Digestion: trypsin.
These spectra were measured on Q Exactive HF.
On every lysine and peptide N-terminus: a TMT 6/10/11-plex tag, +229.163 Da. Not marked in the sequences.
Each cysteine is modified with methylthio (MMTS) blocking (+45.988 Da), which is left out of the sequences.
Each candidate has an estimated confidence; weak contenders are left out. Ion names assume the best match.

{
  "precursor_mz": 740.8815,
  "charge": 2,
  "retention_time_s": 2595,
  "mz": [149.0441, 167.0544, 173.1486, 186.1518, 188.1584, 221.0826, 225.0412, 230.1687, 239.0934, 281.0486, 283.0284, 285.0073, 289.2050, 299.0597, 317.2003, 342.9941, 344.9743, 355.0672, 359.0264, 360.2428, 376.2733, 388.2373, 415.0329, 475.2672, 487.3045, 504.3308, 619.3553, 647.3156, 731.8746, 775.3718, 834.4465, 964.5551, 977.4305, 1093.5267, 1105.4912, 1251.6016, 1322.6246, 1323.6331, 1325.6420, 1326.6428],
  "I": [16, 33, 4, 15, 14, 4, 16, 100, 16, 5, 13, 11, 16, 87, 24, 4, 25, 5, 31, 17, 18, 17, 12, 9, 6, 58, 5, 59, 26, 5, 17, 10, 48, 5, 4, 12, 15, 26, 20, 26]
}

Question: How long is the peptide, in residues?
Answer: It contains 10 residues.

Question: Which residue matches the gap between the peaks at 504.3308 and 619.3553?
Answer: Observed difference: 115.0245. Matching residue: aspartate (D). Residue mass: 115.0269.

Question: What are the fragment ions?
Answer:
376.2733: y1
504.3308: y2
619.3553: y3
834.4465: y5
1093.5267: y8
317.2003: b1
388.2373: b2
475.2672: b3
647.3156: b5
775.3718: b6
977.4305: b8
1105.4912: b9
487.3045: y2-NH3
289.2050: a1
360.2428: a2
731.8746: prec-H2O++
230.1687: whole tag

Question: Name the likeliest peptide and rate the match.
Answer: SASGDQSDQK
Confidence in the match: 0.99
Alternative assignments: none close

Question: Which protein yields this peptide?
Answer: Prolyl 4-hydroxylase subunit alpha-1 (P4ha1, Q60715, Mus musculus), residues 261 to 270 (not unique: other genes encoding it, 1).

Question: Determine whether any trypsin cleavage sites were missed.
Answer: Count: 0.

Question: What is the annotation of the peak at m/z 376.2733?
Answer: The signal at m/z 376.2733 corresponds to y1, namely the last residue (K), charge 1+.